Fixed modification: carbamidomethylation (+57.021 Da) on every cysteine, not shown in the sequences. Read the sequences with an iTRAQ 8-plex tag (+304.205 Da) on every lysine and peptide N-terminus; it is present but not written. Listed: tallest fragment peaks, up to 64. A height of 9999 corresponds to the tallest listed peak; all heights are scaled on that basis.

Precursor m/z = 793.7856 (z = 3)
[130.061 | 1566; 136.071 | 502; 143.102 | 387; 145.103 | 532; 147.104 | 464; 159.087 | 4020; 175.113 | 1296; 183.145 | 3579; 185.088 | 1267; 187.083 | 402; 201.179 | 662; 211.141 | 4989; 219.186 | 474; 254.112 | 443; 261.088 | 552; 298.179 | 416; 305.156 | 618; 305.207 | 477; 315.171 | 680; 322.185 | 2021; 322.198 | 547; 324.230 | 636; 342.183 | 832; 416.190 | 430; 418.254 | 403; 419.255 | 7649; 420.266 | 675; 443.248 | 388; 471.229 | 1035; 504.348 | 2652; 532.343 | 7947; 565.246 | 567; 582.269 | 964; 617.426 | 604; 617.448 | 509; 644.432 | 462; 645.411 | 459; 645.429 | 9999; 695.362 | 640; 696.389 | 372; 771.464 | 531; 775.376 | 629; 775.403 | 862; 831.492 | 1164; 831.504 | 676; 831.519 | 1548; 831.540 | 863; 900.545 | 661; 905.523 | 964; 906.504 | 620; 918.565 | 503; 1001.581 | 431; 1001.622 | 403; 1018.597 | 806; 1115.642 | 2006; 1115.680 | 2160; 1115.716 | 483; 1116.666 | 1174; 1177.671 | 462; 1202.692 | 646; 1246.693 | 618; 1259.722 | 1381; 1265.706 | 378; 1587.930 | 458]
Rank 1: NILWSTTGSPLIPLMEFR
Estimated probability: 0.99
Runners-up: none close
Modifications: only the fixed ones
Molecular formula: C103[13C]7H175N26[15N]O29S
Calculated mass: 2378.2975 Da
Mass error: +15.7 ppm
Matched intensity: 52%
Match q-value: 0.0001
Source protein: UspA domain-containing protein (Ahy_A03g016709, A0A445E443)
Protein positions: 50-67
Measured neutral mass: 2378.335 Da
Explained peaks: 298.179: int. SPL | 305.156: y2-NH3 | 322.185: y2 | 324.230: int. PLI | 419.255: b1 | 471.229: int. PLME | 504.348: a2 | 532.343: b2 | 565.246: y4-NH3 | 582.269: y4 | 617.426: a3 | 645.429: b3 | 695.362: y5 | 775.376: y6-NH3 | 831.504: b4 | 900.545: b5-H2O | 1001.581: b6-H2O | 1018.597: y8 | 1115.642: y9 | 1177.671: b8 | 1202.692: y10 | 1246.693: b9-H2O | 1587.930: b12

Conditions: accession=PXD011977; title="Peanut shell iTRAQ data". The sample analysed here came from Arachis hypogaea. Experimental condition: run type: fraction series; material: shell; extract: high-pH reversed-phase peptide fraction; itraq channels: mixed treatment conditions. The peptides result from digestion with trypsin. Tandem mass spectra were obtained on TripleTOF 5600.